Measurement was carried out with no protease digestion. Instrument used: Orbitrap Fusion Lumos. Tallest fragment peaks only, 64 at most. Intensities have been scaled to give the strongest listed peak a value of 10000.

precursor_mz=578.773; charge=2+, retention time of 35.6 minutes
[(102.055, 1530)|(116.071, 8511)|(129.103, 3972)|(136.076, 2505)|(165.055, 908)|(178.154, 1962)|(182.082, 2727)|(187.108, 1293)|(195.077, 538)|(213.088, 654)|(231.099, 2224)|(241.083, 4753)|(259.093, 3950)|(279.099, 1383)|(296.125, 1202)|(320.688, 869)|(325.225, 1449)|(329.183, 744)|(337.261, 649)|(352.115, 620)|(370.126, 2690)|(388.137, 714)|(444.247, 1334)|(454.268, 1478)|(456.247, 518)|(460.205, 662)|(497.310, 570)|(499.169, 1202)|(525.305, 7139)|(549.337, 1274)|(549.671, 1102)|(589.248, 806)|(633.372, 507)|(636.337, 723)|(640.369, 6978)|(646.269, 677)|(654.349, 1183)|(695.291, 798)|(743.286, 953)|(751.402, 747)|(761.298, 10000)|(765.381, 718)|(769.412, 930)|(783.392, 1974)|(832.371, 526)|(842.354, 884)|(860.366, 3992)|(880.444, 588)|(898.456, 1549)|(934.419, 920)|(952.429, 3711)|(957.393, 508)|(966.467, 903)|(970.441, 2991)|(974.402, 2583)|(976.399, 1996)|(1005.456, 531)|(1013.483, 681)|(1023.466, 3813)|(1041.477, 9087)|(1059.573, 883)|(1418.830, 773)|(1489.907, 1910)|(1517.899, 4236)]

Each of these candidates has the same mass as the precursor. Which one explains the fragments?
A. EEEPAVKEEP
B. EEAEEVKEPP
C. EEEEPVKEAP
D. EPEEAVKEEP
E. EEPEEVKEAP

C fits best.

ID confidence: 99%
Ions assigned: 116.07 [y1 +P] | 187.11 [y2 +A] | 444.25 [y4 +KE] | 640.37 [y6 +PV] | 320.69 [y6^2] | 769.41 [y7 +E] | 898.46 [y8 +E] | 259.09 [b2 +EE] | 388.14 [b3 +E] | 970.44 [b8] | 1041.48 [b9 +A] | 525.31 [y5-H2O] | 751.40 [y7-H2O] | 880.44 [y8-H2O] | 241.08 [b2-H2O] | 370.13 [b3-H2O] | 499.17 [b4-H2O] | 695.29 [b6-H2O] | 952.43 [b8-H2O] | 1023.47 [b9-H2O] | 102.06 [a1] | 231.10 [a2] | 1013.48 [a9] | 325.23 [PVK internal] | 329.18 [KEA internal] | 454.27 [EPVK internal]
Probably mixed in: KTDDEGDVNY/2 at m/z 578.24, with 182.08 [y1] | 296.13 [y2] | 460.21 [b4] | 589.25 [b5] | 646.27 [b6] | 761.30 [b7] | 860.37 [b8]